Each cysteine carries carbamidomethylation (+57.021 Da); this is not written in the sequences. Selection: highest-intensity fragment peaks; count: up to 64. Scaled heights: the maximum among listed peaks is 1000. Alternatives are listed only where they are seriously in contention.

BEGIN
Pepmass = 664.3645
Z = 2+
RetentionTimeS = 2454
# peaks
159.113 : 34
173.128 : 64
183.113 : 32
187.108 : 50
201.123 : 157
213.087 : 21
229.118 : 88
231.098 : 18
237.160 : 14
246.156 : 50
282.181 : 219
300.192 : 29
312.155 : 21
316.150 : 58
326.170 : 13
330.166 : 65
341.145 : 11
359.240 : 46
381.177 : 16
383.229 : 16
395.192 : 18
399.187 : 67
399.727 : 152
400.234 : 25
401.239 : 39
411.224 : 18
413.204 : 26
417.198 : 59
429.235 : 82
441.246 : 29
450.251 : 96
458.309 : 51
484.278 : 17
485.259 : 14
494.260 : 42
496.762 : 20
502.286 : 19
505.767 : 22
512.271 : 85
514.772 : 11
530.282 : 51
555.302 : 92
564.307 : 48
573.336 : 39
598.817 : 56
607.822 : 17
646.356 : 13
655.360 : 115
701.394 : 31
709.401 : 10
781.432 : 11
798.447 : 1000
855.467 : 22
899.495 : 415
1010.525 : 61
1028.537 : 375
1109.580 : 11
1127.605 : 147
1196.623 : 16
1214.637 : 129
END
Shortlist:
1) ISVETPQDVLRA | 0.99
Calculated monoisotopic mass: 1326.7143 Da
Bonds covered: 10 of 11
Neutral mass: 1326.714 Da
Peak annotations:
SV-28 internal: 159.11
a2: 173.13
b2-18: 183.11
SV internal: 187.11
b2: 201.12
ET-18 internal: 213.09
VE internal: 229.12
ET internal: 231.10
y2: 246.16
b3-18: 282.18
b3: 300.19
VET-18 internal: 312.16
SVE internal: 316.15
VET internal: 330.17
PQD internal: 341.15
y3: 359.24
y7^2+: 399.73
a4: 401.24
b4-18: 411.22
SVET internal: 417.20
b4: 429.24
y8-18^2+: 441.25
y8^2+: 450.25
y4: 458.31
a5: 502.29
y9-18^2+: 505.77
b5-18: 512.27
y9^2+: 514.77
b5: 530.28
y10-18^2+: 555.30
y10^2+: 564.31
y5: 573.34
y11-18^2+: 598.82
y11^2+: 607.82
p-18^2+: 655.36
y6: 701.39
PQDVLR internal: 709.40
y7: 798.45
y8: 899.50
y9-18: 1010.53
y9: 1028.54
y10: 1127.61
y11-18: 1196.62
y11: 1214.64

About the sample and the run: Frag. method: HCD. Material: synthetic peptides.